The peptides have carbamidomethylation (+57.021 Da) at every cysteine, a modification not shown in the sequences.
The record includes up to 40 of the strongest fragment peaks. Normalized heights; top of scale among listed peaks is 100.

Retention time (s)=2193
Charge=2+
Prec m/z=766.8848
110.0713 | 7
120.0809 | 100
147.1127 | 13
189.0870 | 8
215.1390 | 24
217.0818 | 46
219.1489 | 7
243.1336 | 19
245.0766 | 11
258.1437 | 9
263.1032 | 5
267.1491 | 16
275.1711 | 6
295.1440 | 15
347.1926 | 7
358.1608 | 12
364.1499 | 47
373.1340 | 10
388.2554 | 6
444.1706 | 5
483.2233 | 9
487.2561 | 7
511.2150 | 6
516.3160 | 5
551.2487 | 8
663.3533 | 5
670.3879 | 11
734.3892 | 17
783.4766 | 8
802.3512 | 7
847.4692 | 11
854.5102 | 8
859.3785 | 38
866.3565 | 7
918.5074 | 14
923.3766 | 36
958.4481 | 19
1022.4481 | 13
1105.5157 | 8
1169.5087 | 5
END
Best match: IEDEQALAM(ox)QLQK
Probability: 0.99
Next best: nothing close
Calculated mass: 1531.7552 Da; Precursor error: -0.1 ppm; Measured neutral mass: 1531.755 Da; Order not shown by the fragments: I1-E2, E4-Q5
Peaks accounted for: 147.1127 y1+, 275.1711 y2+, 388.2554 y3+, 516.3160 y4+, 663.3533 y5+, 734.3892 y6+, 847.4692 y7+, 918.5074 y8+, 243.1336 b2+, 358.1608 b3+, 258.1437 y2-NH3+, 670.3879 y6-CH4SO+, 783.4766 y7-CH4SO+, 854.5102 y8-CH4SO+, 215.1390 a2+, 373.1340 int(DEQ), 444.1706 int(DEQA)
Probable co-eluting peptide: TDFFVGGEEGM(ox)AEK/2 at m/z 766.83, with 217.0818 b2+, 347.1926 y3+, 364.1499 b3+, 511.2150 b4+, 551.2487 y5+, 866.3565 y8+, 923.3766 y9+, 1022.4481 y10+, 1169.5087 y11+

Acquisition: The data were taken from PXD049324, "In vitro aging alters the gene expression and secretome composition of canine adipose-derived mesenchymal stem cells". Organism of origin: Canis lupus familiaris. 48 h serum-free DMEM conditioned medium; TCA/deoxycholate precipitation, DTT/IAA, trypsin digestion; EASY-nLC 1200 C18 2 h gradient; Q Exactive Plus DDA top-12. Sample conditions: strain: adipose-derived mesenchymal stem cells; material: secretome (conditioned culture medium); health: healthy donor; medium: serum-free DMEM low glucose, 48 h; extract: TCA/deoxycholate protein precipitation, trypsin digest. Protein digestion was performed with trypsin. Run on Q Exactive Plus.